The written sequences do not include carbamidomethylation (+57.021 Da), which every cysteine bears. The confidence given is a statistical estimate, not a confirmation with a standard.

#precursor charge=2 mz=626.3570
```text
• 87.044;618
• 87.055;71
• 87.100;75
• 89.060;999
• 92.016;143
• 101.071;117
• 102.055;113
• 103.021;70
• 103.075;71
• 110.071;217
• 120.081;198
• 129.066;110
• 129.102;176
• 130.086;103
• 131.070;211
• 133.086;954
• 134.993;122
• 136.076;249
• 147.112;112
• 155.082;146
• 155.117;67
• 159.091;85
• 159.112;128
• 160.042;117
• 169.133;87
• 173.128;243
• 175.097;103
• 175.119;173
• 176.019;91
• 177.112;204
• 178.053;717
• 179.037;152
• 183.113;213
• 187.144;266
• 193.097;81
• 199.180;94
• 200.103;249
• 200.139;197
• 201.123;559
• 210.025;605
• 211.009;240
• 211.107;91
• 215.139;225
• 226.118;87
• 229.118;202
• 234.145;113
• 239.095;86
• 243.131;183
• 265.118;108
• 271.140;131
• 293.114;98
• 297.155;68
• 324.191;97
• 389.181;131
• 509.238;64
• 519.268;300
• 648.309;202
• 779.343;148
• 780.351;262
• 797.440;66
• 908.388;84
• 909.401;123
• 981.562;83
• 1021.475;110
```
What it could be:
#1 AGAAALEHLLASK (0.90)
Elemental formula: C55H94N16O17
Calculated monoisotopic mass: 1250.6983 Da
Bond coverage: 6 of 12
Protein: Centrosomal protein of 131 kDa (Cep131, Q62036)
Protein positions: 282-294
Stretches of unproven order: A1-G2, A5-L6, E7-A11
Fragment assignments: y1 at 147.112, y2 at 234.145, y7 at 797.440, y9 at 981.562, b2 at 129.066, b3 at 200.103, b4 at 271.140, y1-H2O at 129.102, y1-NH3 at 130.086, a2 at 101.071, Imm-E at 102.055, Imm-H at 110.071

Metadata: The sample is from Mus musculus. Sample details: strain: C57BL/6J; material: testis; time: 8 weeks of age; extract: calmodulin immunoprecipitation eluate. Proteins were digested with trypsin. Mass spectrometer used: Q Exactive HF. Charge deconvolution was applied to those fragments whose charge was readable.